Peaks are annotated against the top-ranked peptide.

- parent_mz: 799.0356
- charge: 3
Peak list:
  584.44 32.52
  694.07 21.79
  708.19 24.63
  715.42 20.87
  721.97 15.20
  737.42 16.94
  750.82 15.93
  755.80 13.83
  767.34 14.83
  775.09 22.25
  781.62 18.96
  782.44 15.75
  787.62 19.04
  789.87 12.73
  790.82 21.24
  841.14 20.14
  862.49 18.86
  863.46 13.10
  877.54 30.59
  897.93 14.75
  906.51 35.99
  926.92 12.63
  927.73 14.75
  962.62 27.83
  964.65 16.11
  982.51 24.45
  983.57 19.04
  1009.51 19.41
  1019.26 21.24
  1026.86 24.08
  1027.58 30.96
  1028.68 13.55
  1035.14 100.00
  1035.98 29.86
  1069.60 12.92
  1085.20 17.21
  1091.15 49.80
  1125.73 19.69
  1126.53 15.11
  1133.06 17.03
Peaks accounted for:
y5	584.44
y6	715.42
y7	862.49
y8	1009.51
y15^2+	927.73
y18^2+	1035.14
b12^2+	694.07
b14^2+	841.14
b15^2+	906.51
b13^2+ or b7-H2O	767.34
y7 isotope	863.46
Peptide call: YYSGADKENQDDFFMPIINK
Confidence: fairly high
Mods: none; Elemental formula: C108H155N25O35S; Calculated monoisotopic mass: 2394.0838 Da; Precursor mass error: +0.5 ppm; Cleavages seen: 6 of 19; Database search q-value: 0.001; Measured neutral mass: 2394.085 Da; Order not shown by the fragments: S3-A5, D6-D12, P16-K20

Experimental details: Species in the dataset: Bathymodiolus thermophilus and Bathymodiolus azoricus. Proteins were proteolysed with trypsin. Expect fragment mass errors of up to 0.5 m/z.